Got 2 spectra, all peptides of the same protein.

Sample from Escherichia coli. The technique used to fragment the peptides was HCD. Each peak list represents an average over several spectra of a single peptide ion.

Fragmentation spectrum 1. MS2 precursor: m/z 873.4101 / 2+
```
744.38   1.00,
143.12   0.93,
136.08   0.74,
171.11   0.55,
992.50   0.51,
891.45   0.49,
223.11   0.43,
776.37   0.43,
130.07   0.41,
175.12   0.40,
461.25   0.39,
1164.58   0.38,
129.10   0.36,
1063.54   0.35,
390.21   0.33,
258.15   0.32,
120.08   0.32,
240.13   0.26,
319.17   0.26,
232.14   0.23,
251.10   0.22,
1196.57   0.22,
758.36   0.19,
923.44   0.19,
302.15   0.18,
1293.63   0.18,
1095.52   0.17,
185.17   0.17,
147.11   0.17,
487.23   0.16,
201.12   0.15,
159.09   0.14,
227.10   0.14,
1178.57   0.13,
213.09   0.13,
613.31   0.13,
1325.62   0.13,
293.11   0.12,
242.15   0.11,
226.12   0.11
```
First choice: GISYE[Dioxidation]TATFPWAASGR
Confidence: firm, 99%
Peaks accounted for: y7+ (744.38), a2+ (143.12), imm. Y (136.08), b2+ (171.11), y9+ (992.50), y8+ (891.45), internal SY-CO (223.11), y1+ (175.12), y5+ (461.25), y11+ (1164.58), y10+ (1063.54), y4+ (390.21), b3+ (258.15), imm. F (120.08), b3-H2O+ (240.13), y3+ (319.17), y2+ (232.14), internal SY (251.10), y3-NH3+ (302.15), internal IS (201.12), imm. W (159.09), y12+ (1325.62)

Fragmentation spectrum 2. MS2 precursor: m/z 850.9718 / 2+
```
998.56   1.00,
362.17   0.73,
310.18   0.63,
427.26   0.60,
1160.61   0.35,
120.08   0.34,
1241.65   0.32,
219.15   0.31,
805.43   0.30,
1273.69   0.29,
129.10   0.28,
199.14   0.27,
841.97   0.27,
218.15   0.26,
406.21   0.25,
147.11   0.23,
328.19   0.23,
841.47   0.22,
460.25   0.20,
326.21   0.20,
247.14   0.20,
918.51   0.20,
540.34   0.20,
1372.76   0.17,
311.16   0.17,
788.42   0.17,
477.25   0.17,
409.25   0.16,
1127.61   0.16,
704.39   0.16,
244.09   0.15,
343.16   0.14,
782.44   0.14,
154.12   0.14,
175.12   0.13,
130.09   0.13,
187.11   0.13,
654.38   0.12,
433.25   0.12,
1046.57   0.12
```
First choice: EK[Propionamide]VINQLTGGLAGMAK
Confidence: firm, 99%
Peaks accounted for: y12+ (1160.61), y9+ (805.43), y13+ (1273.69), y1-H2O+ (129.10), prec-H2O++ (841.97), y2+ (218.15), y4+ (406.21), y1+ (147.11), y10+ (918.51), y14+ (1372.76), y5+ (477.25), y1-NH3+ (130.09), y11+ (1046.57)

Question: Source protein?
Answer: Dihydrolipoyl dehydrogenase (lpdA, P0A9P0).

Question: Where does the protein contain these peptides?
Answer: EKVINQLTGGLAGMAK (91-106), GISYETATFPWAASGR (371-386).

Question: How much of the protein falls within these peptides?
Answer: That is 32 of 474 residues, so 7%.